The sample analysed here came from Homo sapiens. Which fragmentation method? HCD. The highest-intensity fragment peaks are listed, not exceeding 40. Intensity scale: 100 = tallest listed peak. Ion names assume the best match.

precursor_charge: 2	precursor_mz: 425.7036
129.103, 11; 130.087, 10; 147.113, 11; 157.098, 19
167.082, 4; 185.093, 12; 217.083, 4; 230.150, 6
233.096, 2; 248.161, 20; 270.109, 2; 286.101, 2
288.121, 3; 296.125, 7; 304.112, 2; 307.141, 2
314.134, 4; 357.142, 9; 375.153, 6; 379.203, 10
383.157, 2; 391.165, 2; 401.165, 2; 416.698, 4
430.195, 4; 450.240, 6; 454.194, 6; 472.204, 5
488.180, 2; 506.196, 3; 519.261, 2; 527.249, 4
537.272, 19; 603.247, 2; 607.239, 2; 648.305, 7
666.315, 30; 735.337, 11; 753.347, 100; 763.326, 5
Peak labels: 129.103 y1-H2O | 130.087 y1-NH3 | 147.113 y1 | 157.098 a2 | 167.082 b2-H2O | 185.093 b2 | 217.083 internal SE | 230.150 y2-H2O | 233.096 internal MT | 248.161 y2 | 270.109 internal ESA-H2O | 288.121 internal ESA | 296.125 b3-H2O | 304.112 internal SES | 314.134 b3 | 375.153 internal SESA | 379.203 y3 | 383.157 b4-H2O | 391.165 internal SAMT | 401.165 b4 | 416.698 parent-H2O++ | 450.240 y4 | 454.194 b5-H2O | 472.204 b5 | 519.261 y5-H2O | 537.272 y5 | 603.247 b6 | 648.305 y6-H2O | 666.315 y6 | 735.337 y7-H2O | 753.347 y7
Putative IDs:
1) PSESAMTK (confidence 0.99)
Formula: C34H59N9O14S; Calculated monoisotopic mass: 849.3902 Da; Bonds covered: 7 of 7; Protein: Protein-glutamine gamma-glutamyltransferase E (TGM3, Q08188); Position in protein: 64-71; Protein's organism: Homo sapiens; Measured neutral mass: 849.393 Da